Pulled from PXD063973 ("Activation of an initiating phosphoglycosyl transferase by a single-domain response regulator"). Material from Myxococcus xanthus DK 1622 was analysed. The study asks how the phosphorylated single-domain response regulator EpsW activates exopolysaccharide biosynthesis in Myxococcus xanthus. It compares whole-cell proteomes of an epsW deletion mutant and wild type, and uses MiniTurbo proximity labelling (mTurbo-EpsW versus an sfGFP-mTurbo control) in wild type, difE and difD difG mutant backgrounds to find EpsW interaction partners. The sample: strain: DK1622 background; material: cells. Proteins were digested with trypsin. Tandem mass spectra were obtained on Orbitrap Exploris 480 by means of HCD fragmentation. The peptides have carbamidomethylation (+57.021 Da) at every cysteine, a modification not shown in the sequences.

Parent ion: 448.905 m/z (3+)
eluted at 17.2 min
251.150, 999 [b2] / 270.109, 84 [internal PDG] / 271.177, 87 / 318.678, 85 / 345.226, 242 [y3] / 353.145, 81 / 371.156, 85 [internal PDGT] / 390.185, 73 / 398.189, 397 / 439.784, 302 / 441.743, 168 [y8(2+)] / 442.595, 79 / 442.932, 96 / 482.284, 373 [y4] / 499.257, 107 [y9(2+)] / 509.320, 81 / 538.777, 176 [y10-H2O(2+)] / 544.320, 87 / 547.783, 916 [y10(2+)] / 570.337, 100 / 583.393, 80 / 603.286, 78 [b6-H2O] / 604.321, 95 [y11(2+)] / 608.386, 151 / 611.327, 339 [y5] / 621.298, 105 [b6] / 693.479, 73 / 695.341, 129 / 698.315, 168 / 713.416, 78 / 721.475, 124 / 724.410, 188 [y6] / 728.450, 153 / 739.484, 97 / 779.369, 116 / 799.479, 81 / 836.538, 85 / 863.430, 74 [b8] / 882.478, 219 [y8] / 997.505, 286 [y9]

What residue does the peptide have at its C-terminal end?
Arginine, symbol R.

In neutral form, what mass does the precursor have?
Taking the proton mass 1.00728 off the m/z and then multiplying by 3 gives 1343.693 Da.

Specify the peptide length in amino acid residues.
Number of residues: 12.

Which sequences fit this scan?
* HLPDGTLEHLGR, probability 0.99